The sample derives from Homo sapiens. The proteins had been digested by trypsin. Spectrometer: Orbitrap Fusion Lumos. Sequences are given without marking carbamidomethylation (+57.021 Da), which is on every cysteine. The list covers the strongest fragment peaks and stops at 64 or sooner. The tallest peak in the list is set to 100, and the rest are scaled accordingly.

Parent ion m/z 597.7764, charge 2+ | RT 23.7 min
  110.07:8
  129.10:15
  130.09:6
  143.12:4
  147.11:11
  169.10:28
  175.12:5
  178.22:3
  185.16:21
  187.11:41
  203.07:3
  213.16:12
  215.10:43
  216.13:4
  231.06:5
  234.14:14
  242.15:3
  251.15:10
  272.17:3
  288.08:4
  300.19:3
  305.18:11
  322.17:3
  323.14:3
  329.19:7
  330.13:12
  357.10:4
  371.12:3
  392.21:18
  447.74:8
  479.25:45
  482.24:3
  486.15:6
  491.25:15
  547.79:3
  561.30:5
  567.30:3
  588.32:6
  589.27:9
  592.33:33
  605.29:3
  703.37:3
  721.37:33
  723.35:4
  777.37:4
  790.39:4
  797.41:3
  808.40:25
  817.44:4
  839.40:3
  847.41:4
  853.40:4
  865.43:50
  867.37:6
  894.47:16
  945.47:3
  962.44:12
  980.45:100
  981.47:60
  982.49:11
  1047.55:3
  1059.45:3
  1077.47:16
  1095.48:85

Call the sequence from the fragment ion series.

The precursor has m/z 597.7764 and charge 2+, which gives a neutral mass of 1193.538 Da.

y series, C-terminal end first, starting from the mass of water plus a proton (19.018):
y1 147.11: +128.09 = K
y2 234.14: +87.03 = S
y3 305.18: +71.04 = A
y4 392.21: +87.03 = S
y5 479.25: +87.04 = S
y6 592.33: +113.08 = L/I
y7 721.37: +129.04 = E
y8 808.40: +87.03 = S
y9 865.43: +57.03 = G
y10 980.45: +115.02 = D
y11 1095.48: +115.03 = D
Last y ion to whole peptide (MH+): 99.07 = V

Beginning at a proton (1.007), read the b ions from the N-terminus:
b2 215.10: +214.09 = a gap that could be D + V
b3 330.13: +115.03 = D

VDDGSELSSASK matches; calculated mass 1193.541 Da. The masses do not tell L from I, so that choice is not read from the ladders.

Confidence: 0.99
Ion assignments: 980.45 y10, 1095.48 y11, 865.43 y9, 479.25 y5, 215.10 b2, 187.11 a2, 592.33 y6, 721.37 y7, 808.40 y8, 392.21 y4, 1077.47 y11-H2O, 129.10 y1-H2O, 234.14 y2, 330.13 b3, 962.44 y10-H2O, 147.11 y1, 305.18 y3, 589.27 p-NH3++, 130.09 y1-NH3, 231.06 int(DD), 847.41 y9-H2O, 288.08 int(DDG), 216.13 y2-H2O, 790.39 y8-H2O, 703.37 y7-H2O, 203.07 int(DD-CO)